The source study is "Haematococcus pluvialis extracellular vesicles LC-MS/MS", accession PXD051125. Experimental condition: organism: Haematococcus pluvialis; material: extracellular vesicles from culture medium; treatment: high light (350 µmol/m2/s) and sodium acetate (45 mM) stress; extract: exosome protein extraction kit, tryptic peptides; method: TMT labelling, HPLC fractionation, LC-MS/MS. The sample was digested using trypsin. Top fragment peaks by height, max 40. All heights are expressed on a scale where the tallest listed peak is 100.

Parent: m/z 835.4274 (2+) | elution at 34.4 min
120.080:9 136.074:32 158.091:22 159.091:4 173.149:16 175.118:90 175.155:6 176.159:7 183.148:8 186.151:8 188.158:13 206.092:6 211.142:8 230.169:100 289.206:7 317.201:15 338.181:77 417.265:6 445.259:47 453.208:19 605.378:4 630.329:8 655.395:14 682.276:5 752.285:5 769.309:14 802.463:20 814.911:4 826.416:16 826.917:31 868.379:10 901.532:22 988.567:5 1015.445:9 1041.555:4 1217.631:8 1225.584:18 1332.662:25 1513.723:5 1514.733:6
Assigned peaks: 120.080 (F immonium); 136.074 (Y immonium); 158.091 (y1-NH3); 175.118 (y1); 183.148 (internal PL-CO); 211.142 (internal PL); 230.169 (cleaved tag); 289.206 (a1); 317.201 (b1); 338.181 (y2); 417.265 (a2); 445.259 (b2); 453.208 (y3); 655.395 (b4); 682.276 (y6); 752.285 (y7-NH3); 769.309 (y7); 802.463 (b5); 826.416 (prec-H2O^2+); 826.917 (prec-H2O^2+ 13C); 868.379 (y8); 901.532 (b6); 988.567 (b7); 1015.445 (y9); 1217.631 (b10); 1225.584 (y11); 1332.662 (b11)
Best hit: (+229.16)-SQPLFVSGGDDYR
Certainty: 90%
Formula: C71[13C]4H113N18[15N]O24
Calculated mass: 1668.8310 Da
Mass error: +5.5 ppm
Backbone bonds with an ion: 9 of 12
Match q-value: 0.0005
Precursor neutral mass: 1668.840 Da